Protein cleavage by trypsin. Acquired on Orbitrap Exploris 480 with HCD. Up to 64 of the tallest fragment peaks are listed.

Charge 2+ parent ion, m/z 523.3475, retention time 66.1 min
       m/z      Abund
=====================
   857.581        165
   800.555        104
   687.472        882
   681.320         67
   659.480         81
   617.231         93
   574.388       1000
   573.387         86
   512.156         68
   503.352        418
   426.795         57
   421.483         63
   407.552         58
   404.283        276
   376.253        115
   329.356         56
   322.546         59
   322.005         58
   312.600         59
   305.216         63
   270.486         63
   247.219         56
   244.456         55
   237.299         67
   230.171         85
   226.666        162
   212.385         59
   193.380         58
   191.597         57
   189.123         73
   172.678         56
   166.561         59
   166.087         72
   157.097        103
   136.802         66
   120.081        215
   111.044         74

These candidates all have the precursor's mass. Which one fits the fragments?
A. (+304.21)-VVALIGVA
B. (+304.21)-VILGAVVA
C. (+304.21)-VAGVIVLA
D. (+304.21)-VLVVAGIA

Which one? A, (+304.21)-VVALIGVA. The b and y ions that match come to 7 for A, 4 for B, 1 for C and 1 for D.

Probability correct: 99%
Assignments: int(GV) (157.097) | y2 (189.123) | tag ion (305.216) | b1 (404.283) | b2 (503.352) | b3 (574.388) | a4 (659.480) | b4 (687.472) | b5 (800.555) | b6 (857.581)